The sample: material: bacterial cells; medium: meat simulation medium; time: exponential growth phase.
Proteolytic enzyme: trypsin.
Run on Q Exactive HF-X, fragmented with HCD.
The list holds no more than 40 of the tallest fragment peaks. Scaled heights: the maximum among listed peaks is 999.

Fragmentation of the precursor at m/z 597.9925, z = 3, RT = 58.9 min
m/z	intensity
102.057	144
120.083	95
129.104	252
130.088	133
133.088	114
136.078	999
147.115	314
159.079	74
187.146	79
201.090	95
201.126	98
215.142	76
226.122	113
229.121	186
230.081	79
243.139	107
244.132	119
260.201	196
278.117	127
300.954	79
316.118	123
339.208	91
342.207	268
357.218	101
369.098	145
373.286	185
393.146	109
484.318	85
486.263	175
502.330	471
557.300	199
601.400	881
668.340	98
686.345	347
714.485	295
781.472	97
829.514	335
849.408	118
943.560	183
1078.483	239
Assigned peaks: 147.12 = y1 +K, 260.20 = y2 +I, 373.29 = y3 +L, 187.15 = y3^2, 502.33 = y4 +E, 601.40 = y5 +V, 714.49 = y6 +L, 829.51 = y7 +D, 943.56 = y8 +N, 244.13 = b2 +DK, 357.22 = b3 +I, 486.26 = b4 +E, 557.30 = b5 +A, 686.35 = b6 +E, 849.41 = b7 +Y, 1078.48 = b9 +ND, 129.10 = y1-18, 130.09 = y1-17, 484.32 = y4-18, 226.12 = b2-18, 339.21 = b3-18, 668.34 = b6-18, 201.09 = int. EA, 201.13 = int. DL-28, 215.14 = int. IE-28, 229.12 = int. DL, 230.08 = int. ND, 243.14 = int. IE, 278.12 = int. YN, 342.21 = int. LVE, 393.15 = int. YND, 102.06 = immonium E, 136.08 = immonium Y
Peptide matches:
1) DKIEAEYNDLVELIK (0.99)
Mods: none
Molecular formula: C80H130N18O28
Share of listed intensity explained: 91%
Cleavages seen: 13 of 14
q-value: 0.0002
From protein: DNA gyrase subunit A (gyrA, A0AAW9K1X2)
Residues: 438-452
Observed mass: 1790.956 Da